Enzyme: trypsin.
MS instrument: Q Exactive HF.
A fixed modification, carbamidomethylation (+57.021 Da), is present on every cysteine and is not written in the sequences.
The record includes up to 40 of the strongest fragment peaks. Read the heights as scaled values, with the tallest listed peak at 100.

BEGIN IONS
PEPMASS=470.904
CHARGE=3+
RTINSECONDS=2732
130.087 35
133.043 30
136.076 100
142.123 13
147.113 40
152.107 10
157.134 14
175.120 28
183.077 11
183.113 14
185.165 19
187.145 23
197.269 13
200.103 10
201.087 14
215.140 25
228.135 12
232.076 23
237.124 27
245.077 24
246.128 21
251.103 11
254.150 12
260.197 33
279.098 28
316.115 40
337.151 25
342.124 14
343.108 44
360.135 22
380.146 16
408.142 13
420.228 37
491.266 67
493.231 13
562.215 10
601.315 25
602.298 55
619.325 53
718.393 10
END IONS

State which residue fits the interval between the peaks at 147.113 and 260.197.
The interval measures 113.084 and matches leucine or isoleucine (L/I), residue mass 113.084.

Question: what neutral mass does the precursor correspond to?
The neutral mass is 1409.690 Da, from (m/z − 1.00728) × 3.

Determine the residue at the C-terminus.
It is lysine (K).

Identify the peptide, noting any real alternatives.
LTYDEAVQACLK [99%]

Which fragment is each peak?
147.11 -> y1, 260.20 -> y2, 420.23 -> y3, 491.27 -> y4, 619.33 -> y5, 718.39 -> y6, 215.14 -> b2, 493.23 -> b4, 130.09 -> y1-NH3, 602.30 -> y5-NH3, 187.15 -> a2, 183.08 -> int EA-H2O, 200.10 -> int QA, 201.09 -> int EA, 228.14 -> int VQ, 232.08 -> int AC, 245.08 -> int DE, 251.10 -> int YD-CO, 279.10 -> int YD, 316.12 -> int DEA, 360.14 -> int QAC, 380.15 -> int TYD, 408.14 -> int YDE, 133.04 -> imm C(cam), 136.08 -> imm Y

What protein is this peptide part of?
Hyaluronan and proteoglycan link protein 1 (HAPLN1, Q28381), residues 270 to 281.

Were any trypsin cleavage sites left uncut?
No, none.